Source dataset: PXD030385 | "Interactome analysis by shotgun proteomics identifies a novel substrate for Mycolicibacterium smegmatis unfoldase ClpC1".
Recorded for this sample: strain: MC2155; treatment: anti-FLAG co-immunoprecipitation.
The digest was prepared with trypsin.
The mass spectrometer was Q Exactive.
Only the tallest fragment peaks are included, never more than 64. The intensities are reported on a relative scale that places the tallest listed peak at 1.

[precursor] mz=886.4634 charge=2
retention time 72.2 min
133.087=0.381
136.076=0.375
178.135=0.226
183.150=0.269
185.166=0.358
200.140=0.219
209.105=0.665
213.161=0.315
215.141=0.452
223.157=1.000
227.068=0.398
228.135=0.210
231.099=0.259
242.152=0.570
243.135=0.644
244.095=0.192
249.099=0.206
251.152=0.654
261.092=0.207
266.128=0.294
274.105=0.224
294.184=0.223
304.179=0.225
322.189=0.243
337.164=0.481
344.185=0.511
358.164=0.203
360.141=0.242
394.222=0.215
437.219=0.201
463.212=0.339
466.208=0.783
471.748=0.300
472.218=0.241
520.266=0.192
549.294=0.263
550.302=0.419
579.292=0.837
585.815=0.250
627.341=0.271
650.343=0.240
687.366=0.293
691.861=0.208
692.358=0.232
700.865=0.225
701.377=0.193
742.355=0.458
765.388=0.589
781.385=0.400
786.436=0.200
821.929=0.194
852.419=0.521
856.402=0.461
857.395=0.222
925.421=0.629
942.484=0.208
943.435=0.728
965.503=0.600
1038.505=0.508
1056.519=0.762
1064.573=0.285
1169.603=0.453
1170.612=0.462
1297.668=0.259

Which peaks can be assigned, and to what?
mz,ion
209.105,b2
337.164,b3
466.208,b4
579.292,b5
742.355,b6
856.402,b7
943.435,b8
472.218,b8^2
1056.519,b9
1169.603,b10
1297.668,b11
358.164,y3-H2O
925.421,b8-H2O
463.212,b8-H2O^2
1038.505,b9-H2O
136.076,immonium Y
1170.612,b10+i

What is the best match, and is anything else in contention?
AHQEIYNSLLQVLED 0.90

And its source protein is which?
ATP-dependent Clp protease ATP-binding subunit ClpC1 (clpC1, A0R574), residues 630 to 644.

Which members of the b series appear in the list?
b2, b3, b4, b5, b6, b7, b8, b9, b10 and b11.

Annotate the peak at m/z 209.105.
The annotation at m/z 209.105 is b2, which stands for the first 2 residues (AH), charge 1+.